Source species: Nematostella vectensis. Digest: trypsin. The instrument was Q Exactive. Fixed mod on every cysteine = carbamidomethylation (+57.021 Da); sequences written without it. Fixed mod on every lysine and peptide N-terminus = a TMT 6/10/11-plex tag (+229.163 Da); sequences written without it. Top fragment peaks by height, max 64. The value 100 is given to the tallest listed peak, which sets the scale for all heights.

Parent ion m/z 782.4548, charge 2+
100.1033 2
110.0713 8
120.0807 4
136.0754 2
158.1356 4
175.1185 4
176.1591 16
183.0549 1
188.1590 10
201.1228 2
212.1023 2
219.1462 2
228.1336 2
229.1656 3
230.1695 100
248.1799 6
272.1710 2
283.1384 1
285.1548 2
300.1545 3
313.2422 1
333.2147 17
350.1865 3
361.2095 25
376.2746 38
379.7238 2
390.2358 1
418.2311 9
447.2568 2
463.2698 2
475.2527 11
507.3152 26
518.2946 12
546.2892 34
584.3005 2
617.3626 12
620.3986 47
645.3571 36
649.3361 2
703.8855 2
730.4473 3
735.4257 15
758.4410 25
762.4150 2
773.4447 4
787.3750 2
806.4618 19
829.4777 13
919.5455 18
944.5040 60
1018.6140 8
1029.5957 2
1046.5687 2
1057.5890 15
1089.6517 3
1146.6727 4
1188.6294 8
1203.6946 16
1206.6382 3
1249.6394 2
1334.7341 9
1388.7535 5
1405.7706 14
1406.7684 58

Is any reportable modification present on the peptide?
No, there is none to report.

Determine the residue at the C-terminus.
K, that is, lysine.

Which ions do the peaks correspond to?
376.2746: y1, 507.3152: y2, 620.3986: y3, 735.4257: y4, 806.4618: y5, 919.5455: y6, 1018.6140: y7, 1089.6517: y8, 1146.6727: y9, 1203.6946: y10, 361.2095: b1, 418.2311: b2, 475.2527: b3, 546.2892: b4, 645.3571: b5, 758.4410: b6, 829.4777: b7, 944.5040: b8, 1057.5890: b9, 1188.6294: b10, 333.2147: a1, 390.2358: a2, 447.2568: a3, 518.2946: a4, 617.3626: a5, 730.4473: a6, 1029.5957: a9, 773.4447: precursor-H2O(2+), 228.1336: internal GAV, 285.1548: internal GGAV, 300.1545: internal LAD, 230.1695: whole tag

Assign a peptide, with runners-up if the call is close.
MGGAVLADIMK - 0.99

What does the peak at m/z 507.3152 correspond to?
That peak, m/z 507.3152, is y2: the last 2 residues (MK), charge 1+.

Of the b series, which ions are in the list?
b1, b2, b3, b4, b5, b6, b7, b8, b9 and b10.

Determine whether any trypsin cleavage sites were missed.
No missed sites.

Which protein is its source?
Uncharacterized protein (NEMVEDRAFT_v1g186733, A7S7W1), residues 356 to 366.